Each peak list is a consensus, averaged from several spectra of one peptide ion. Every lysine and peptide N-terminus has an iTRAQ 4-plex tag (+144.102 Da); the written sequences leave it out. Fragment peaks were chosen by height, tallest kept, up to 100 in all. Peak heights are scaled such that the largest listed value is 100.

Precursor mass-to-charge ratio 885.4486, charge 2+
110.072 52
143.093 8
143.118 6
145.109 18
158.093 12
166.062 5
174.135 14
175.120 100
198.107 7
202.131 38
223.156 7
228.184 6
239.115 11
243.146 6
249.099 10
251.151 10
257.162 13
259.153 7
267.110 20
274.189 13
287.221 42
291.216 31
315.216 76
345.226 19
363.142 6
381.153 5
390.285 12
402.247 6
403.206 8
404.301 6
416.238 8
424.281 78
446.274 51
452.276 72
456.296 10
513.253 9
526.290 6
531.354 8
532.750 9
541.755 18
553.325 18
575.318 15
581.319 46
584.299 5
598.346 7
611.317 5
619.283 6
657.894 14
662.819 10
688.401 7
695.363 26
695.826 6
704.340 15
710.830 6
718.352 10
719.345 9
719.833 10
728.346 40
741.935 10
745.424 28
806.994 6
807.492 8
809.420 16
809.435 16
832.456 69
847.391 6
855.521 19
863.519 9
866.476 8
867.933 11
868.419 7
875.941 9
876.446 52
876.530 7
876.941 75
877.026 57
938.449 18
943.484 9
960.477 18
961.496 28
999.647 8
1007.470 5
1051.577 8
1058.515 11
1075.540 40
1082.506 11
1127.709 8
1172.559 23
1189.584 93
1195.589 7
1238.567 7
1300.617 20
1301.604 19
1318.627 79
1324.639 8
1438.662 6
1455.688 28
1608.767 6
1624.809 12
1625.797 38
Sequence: GLHENNESGLETAVR, 99%
Modifications: only the fixed ones
Share of listed intensity explained: 75%
Residues the ladder does not order: none
Peak identities: immonium H (110.072), tag ion (145.109), y1-NH3 (158.093), a1 (174.135), y1 (175.120), b1 (202.131), internal LH-CO (223.156), internal HE-CO (239.115), internal HE-H2O (249.099), internal LH (251.151), y2-NH3 (257.162), internal HE (267.110), y2 (274.189), a2 (287.221), b2 (315.216), y3 (345.226), internal HEN-H2O (363.142), internal HEN (381.153), a3 (424.281), y4 (446.274), b3 (452.276), b9-H2O++ (532.750), b9++ (541.755), a4 (553.325), y5 (575.318), b4 (581.319), b11++ (662.819), y6 (688.401), b5 (695.363), b12-H2O++ (704.340), y13-H2O++ (719.345), y13-NH3++ (719.833), y13++ (728.346), y7 (745.424), y8 (832.456), parent-H2O++ (876.446), parent-NH3++ (876.941), b7 (938.449), y9-H2O (943.484), y9 (961.496), b8-H2O (1007.470), y10-NH3 (1058.515), y10 (1075.540), b9 (1082.506), y11-NH3 (1172.559), y11 (1189.584), b10 (1195.589), y12-H2O (1300.617), y12-NH3 (1301.604), y12 (1318.627), b11 (1324.639), y13-NH3 (1438.662), y13 (1455.688)

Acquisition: Organism: Plasmodium falciparum. MS/MS fragmentation: HCD.